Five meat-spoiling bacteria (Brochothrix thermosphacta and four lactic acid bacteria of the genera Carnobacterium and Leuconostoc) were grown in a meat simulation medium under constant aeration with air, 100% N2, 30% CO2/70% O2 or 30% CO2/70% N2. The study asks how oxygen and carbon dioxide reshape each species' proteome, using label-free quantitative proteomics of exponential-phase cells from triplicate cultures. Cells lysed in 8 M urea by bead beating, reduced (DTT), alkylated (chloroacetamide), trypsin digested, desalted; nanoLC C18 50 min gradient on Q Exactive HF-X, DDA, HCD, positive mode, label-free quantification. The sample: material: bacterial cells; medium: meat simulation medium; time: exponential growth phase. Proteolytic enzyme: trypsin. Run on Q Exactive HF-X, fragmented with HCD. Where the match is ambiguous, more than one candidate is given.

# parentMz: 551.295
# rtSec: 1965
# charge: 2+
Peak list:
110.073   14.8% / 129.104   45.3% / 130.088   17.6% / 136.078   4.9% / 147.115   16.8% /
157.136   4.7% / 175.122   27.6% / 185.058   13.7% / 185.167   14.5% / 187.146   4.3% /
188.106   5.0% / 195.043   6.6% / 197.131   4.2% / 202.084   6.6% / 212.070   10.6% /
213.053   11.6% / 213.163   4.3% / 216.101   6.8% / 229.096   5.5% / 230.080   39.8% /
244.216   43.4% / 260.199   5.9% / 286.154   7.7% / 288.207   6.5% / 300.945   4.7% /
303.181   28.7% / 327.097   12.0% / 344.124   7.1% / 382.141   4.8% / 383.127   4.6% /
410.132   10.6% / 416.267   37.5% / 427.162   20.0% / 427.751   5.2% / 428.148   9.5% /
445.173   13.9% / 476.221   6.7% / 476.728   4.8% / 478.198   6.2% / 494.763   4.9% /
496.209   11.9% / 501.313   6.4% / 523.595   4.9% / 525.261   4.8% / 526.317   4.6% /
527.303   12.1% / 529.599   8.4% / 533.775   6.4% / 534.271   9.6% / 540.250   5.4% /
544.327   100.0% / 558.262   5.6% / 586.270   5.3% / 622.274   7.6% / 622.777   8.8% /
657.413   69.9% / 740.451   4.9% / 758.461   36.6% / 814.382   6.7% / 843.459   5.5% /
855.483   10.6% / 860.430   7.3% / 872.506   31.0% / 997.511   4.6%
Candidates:
1) DNNTIQIQR | very strong
Modified residues: none
Calculated monoisotopic mass: 1100.5574 Da
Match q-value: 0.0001
Taxon: Leuconostoc gasicomitatum
Fragment matches: y1 (175.122) | y2 (303.181) | y3 (416.267) | y4 (544.327) | y5 (657.413) | y6 (758.461) | y7 (872.506) | b2 (230.080) | b3 (344.124) | b4 (445.173) | b5 (558.262) | y2-NH3 (286.154) | y4-H2O (526.317) | y4-NH3 (527.303) | y6-H2O (740.451) | y7-NH3 (855.483) | y7-H2O²⁺ (427.751) | b2-H2O (212.070) | b2-NH3 (213.053) | b3-NH3 (327.097) | b4-H2O (427.162) | b4-NH3 (428.148) | b5-H2O (540.250) | a2 (202.084) | internal-NT-CO (188.106) | internal-NT (216.101) | internal-NN (229.096)